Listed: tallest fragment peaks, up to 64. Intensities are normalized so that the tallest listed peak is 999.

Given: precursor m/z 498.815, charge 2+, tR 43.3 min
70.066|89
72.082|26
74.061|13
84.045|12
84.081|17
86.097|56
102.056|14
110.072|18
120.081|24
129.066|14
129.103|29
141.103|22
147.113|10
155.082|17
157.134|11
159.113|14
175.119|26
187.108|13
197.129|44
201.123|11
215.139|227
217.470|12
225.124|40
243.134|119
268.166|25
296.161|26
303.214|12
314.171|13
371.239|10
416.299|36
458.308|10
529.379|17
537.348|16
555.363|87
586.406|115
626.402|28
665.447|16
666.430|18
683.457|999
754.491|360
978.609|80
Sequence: EIAPGIIRK - 0.99
PTMs: none
Molecular formula: C45H81N13O12
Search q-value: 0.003
Taxon: Homo sapiens
Neutral mass: 995.615 Da
Ion assignments: imm(P) (70.066), imm(E-H2O) (84.045), imm(K-NH3) (84.081), imm(L/I) (86.097), a1 (102.056), y1-H2O (129.103), y1 (147.113), int(PG) (155.082), a2 (215.139), b2-H2O (225.124), b2 (243.134), int(PGI) (268.166), b3-H2O (296.161), y2 (303.214), b3 (314.171), y3 (416.299), y4 (529.379), int(PGIIR) (537.348), y5 (586.406), y6-NH3 (666.430), y6 (683.457), y7 (754.491)

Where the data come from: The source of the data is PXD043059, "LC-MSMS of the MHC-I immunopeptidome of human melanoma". Source organism: Homo sapiens. Sample details: extract: MHC class I immunoprecipitated peptides. Measurement was carried out with no protease digestion. MS/MS acquired on orbitrap.